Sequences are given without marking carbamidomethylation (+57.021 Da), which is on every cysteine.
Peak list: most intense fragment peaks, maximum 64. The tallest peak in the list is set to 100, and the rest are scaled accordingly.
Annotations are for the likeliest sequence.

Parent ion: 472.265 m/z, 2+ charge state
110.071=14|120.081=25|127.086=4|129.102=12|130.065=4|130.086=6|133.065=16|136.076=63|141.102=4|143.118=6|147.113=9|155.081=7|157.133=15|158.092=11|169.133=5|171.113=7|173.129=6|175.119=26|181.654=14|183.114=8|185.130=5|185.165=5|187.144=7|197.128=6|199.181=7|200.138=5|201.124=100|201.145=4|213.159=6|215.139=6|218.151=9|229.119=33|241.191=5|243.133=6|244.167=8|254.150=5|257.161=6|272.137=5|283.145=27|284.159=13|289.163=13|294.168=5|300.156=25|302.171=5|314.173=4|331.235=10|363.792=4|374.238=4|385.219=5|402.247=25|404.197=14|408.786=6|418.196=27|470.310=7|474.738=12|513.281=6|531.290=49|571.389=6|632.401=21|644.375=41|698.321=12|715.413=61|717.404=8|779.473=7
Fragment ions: 175.12 is y1, 289.16 is y3, 402.25 is y4, 531.29 is y5, 644.38 is y6, 715.41 is y7, 229.12 is b2, 300.16 is b3, 158.09 is y1-NH3, 272.14 is y3-NH3, 385.22 is y4-NH3, 513.28 is y5-H2O, 201.12 is a2, 143.12 is internal LG-CO, 157.13 is internal LA-CO, 171.11 is internal LG, 185.13 is internal LA, 215.14 is internal IE-CO, 243.13 is internal IE, 314.17 is internal AIE
Likeliest peptide: DLAIELGGR, almost certain, 99%
Monoisotopic mass: 942.5134 Da | Matched intensity: 50% | Backbone bonds with an ion: 6 of 8 | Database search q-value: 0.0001 | Organism: Mycobacterium tuberculosis | Measured neutral mass: 942.515 Da

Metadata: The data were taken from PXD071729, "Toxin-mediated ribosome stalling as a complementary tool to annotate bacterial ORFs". Species of origin: Mycobacterium tuberculosis H37Rv. The study uses induction of the ribosome-stalling toxin VapC4 in Mycobacterium tuberculosis to find newly synthesized proteins and help annotate open reading frames. A vapC4 expression plasmid was induced (or not) with anhydrotetracycline in a parental strain and a vapBC4 deletion strain, and nascent proteins were labelled and enriched. The protease here was trypsin. Analysis was carried out on Orbitrap Eclipse.